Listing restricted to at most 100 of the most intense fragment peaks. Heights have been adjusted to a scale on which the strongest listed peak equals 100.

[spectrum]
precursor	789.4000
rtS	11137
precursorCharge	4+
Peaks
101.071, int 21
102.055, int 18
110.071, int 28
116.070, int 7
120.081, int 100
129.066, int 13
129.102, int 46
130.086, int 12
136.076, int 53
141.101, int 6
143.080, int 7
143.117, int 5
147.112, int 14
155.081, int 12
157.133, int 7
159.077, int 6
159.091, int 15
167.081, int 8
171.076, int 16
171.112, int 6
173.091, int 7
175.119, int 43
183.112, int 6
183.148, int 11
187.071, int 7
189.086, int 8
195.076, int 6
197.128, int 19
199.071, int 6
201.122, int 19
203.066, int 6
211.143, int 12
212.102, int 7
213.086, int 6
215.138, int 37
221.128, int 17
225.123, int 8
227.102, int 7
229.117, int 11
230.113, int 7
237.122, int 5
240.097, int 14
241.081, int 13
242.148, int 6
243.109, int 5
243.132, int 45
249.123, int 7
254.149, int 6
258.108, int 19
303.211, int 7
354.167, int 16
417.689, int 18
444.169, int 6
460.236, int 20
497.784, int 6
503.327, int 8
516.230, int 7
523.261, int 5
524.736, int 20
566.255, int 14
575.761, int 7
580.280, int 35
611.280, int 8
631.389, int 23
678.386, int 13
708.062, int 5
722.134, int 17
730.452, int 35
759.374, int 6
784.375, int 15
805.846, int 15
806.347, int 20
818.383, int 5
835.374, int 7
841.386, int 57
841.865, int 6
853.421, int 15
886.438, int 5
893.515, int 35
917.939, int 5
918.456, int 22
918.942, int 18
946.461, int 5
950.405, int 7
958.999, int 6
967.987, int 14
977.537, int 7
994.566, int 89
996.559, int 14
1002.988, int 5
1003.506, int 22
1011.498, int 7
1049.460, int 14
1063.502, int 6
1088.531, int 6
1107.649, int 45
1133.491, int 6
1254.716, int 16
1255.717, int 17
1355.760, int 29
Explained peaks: 101.071 = a1+ | 102.055 = E immonium | 110.071 = H immonium | 120.081 = F immonium | 136.076 = Y immonium | 143.117 = int. AV-CO | 155.081 = int. TA-H2O | 159.077 = int. AS | 171.076 = int. ST-H2O | 171.112 = int. AV | 173.091 = int. TA | 175.119 = y1+ | 183.112 = int. VT-H2O | 187.071 = int. DA | 189.086 = int. ST | 197.128 = int. IT-H2O | 201.122 = int. VT | 203.066 = int. SD | 215.138 = int. IT | 221.128 = int. TF-CO | 225.123 = int. EL-H2O | 230.113 = a2+ | 240.097 = b2-H2O+ | 241.081 = b2-NH3+ | 243.132 = int. EL | 249.123 = int. TF | 258.108 = b2+ | 303.211 = y2+ | 354.167 = b3-NH3+ | 417.689 = b7-H2O++ | 497.784 = y8++ | 503.327 = y4+ | 524.736 = b9-H2O++ | 575.761 = b10-NH3++ | 611.280 = b11-NH3++ | 631.389 = y5+ | 678.386 = y11++ | 730.452 = y6+ | 805.846 = b15-H2O++ | 806.347 = b15-NH3++ | 841.865 = b16-NH3++ | 893.515 = y7+ | 977.537 = y8-NH3+ | 994.566 = y8+ | 1049.460 = b9-NH3+ | 1107.649 = y9+ | 1254.716 = y10+ | 1255.717 = y10+ isotope | 1355.760 = y11+
Assignment: QELEQHSVDTASTSDAVTFITYVQSLKR picked at isotope +1
Confidence in the match: fairly confident
PTMs: none; Chemical formula: C136H217N37O49; Theoretical neutral mass: 3152.5626 Da; Matched intensity: 63%; Neutral mass: 3153.571 Da (M+1 peak)

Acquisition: Origin (species): Homo sapiens. Recorded for this sample: material: fibroblast cells; treatment: interleukin 1-beta; extract: nuclear protein fraction; method: data-dependent LC-MS/MS, Q Exactive, label-free. The digesting enzyme was trypsin. Fragmented using HCD.